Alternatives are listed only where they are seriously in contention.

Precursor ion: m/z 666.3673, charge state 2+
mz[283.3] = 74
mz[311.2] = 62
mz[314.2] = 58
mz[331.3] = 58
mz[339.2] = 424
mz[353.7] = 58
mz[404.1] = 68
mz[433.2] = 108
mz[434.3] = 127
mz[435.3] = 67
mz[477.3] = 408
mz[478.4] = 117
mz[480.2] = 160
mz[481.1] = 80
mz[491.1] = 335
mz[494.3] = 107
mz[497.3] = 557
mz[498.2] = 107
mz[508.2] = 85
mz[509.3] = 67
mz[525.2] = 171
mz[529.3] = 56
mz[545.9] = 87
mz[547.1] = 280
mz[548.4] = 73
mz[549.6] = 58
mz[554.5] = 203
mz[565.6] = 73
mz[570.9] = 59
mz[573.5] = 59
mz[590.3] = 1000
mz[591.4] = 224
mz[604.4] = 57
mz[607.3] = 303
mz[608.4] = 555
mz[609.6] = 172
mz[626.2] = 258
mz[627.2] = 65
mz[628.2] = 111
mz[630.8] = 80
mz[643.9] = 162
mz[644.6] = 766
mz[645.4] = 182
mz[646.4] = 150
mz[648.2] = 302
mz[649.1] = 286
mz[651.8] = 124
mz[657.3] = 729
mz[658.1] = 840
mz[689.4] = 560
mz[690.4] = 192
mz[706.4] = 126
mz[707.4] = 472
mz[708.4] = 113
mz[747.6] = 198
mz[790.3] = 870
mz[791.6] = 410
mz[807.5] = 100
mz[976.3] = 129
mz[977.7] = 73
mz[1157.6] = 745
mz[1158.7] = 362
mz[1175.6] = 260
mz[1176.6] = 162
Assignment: (-nh3)-QINWTVLYRR
Reliability: 0.99
Modified residues: ammonia loss on the N-terminus; Formula: C62H94N18O15; Precursor mass error: +4.1 ppm; Order not fixed by the main ion series: Q1-I2
What each peak is: 311.2 is a3, 314.2 is y2-NH3, 331.3 is y2, 339.2 is b3, 353.7 is y5 2+, 404.1 is y6 2+, 494.3 is y3, 497.3 is y7 2+ or a4, 508.2 is b4-NH3, 525.2 is b4, 554.5 is y8 2+, 607.3 is y4, 626.2 is b5, 627.2 is b5 iso1, 657.3 is precursor-H2O 2+, 706.4 is y5, 707.4 is b6-H2O, 807.5 is y6, 1157.6 is b9, 1158.7 is b9 iso1

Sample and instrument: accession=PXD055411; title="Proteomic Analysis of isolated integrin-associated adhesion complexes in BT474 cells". Organism: Homo sapiens. Experimental condition: strain: BT474; material: isolated integrin-associated adhesion complexes. These spectra were measured on LTQ FT. Fragment masses are of low resolution, good to about 0.5 m/z.